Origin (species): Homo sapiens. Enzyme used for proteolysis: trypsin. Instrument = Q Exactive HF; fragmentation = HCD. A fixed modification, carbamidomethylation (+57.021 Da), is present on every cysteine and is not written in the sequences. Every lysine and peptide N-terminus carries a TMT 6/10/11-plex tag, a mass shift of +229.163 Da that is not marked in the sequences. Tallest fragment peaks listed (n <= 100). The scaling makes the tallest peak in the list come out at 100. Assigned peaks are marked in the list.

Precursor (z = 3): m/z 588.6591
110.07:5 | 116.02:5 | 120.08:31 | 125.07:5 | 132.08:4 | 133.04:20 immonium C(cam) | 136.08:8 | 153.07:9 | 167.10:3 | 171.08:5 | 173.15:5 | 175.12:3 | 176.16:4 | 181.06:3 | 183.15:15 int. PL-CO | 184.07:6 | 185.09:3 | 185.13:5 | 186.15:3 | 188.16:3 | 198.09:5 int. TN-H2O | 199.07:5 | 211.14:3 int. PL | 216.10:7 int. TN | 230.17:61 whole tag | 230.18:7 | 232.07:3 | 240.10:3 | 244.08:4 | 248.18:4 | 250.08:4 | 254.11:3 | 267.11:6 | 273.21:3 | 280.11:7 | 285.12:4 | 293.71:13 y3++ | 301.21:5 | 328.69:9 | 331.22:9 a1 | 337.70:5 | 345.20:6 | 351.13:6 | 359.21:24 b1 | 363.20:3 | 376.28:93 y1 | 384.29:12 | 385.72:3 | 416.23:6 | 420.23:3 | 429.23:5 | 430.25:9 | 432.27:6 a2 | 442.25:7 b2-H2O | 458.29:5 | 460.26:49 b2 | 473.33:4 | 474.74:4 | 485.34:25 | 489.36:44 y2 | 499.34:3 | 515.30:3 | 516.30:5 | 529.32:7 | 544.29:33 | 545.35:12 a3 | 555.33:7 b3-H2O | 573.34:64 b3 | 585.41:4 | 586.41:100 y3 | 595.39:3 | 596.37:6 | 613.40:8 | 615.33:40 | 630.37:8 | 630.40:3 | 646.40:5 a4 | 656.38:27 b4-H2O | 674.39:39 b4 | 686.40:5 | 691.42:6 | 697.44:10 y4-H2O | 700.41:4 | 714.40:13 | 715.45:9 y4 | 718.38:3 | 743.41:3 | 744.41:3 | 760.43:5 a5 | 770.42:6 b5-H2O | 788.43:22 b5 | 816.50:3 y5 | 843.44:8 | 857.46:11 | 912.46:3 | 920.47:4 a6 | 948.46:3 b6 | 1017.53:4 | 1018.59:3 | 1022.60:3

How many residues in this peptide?
The peptide has 11 residues.

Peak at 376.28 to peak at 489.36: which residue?
The match is leucine or isoleucine (L/I): gap 113.08, residue mass 113.08.

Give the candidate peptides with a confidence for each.
ETLTNCTEPLK
Reliability: confident, 99%
Close rivals: none in contention

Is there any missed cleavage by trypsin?
There are none.